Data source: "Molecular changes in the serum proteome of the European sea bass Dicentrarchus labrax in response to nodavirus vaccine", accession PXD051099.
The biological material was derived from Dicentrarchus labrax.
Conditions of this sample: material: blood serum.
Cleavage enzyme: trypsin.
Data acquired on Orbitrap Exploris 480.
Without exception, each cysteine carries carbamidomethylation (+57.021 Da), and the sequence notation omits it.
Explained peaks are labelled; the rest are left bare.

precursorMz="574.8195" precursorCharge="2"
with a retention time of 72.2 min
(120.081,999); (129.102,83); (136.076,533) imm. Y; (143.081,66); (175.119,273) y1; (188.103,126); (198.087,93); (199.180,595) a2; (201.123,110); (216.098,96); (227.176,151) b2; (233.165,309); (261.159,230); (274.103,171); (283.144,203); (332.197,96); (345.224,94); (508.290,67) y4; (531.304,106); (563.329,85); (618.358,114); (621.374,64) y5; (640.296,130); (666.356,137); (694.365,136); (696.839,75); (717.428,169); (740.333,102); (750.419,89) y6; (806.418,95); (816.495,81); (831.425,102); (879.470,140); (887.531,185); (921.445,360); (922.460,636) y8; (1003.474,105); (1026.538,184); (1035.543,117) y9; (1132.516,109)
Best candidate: LLGN(deam)ELGYLR (prob. 98%)
Formula: C52H85N13O16 | Calculated mass: 1147.6237 Da | Precursor mass error: +0.6 ppm | Matched intensity: 33% | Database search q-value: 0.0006 | Protein: Vitellogenin domain-containing protein (apobb.1, A0A8C4GX89) | Protein positions: 752-761 | Neutral mass: 1147.624 Da | Order taken from the database: G3-N4, G7-L9